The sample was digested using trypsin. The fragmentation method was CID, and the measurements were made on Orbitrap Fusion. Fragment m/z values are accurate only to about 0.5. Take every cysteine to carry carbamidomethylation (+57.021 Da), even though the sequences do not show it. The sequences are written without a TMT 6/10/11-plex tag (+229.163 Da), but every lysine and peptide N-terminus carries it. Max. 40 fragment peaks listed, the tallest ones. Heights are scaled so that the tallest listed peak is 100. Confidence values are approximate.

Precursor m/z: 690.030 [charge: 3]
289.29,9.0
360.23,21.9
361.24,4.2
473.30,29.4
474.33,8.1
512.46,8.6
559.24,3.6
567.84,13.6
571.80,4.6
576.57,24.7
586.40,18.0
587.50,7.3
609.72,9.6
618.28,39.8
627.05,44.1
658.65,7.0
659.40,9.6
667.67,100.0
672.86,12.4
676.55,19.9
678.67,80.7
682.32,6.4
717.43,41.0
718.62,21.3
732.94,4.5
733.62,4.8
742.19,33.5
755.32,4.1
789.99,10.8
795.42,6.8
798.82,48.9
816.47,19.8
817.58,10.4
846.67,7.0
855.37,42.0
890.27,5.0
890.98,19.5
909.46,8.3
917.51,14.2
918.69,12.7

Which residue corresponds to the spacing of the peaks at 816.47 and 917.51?
They sit 101.04 apart, and that matches threonine (T) (residue mass 101.05).

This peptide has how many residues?
The peptide is 16 residues long.

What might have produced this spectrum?
SYSDLNNQTVMIIANR (near certain, 99%)

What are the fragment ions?
289.29 y2 or a1
360.23 y3
361.24 y3 iso1
473.30 y4
474.33 y4 iso1
512.46 b7++
576.57 b8++
586.40 y5
587.50 y5 iso1
627.05 b9++
667.67 b10-H2O++
676.55 b10++
682.32 b4
717.43 y6
718.62 y6 iso1
732.94 b11-H2O++
742.19 b11++
795.42 b5
798.82 b12++
816.47 y7
817.58 y7 iso1
855.37 b13++
909.46 b6
917.51 y8

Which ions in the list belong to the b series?
b4, b5, b6, b7, b8, b9, b10, b11, b12 and b13.

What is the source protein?
Cobalamin synthesis protein P47K (PAPYR_6463, A0ABQ8UME8), residues 644 to 659.

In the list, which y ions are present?
y3, y4, y5, y6, y7 and y8.

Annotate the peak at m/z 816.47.
m/z 816.47 represents y7, namely the last 7 residues (VMIIANR), charge 1+.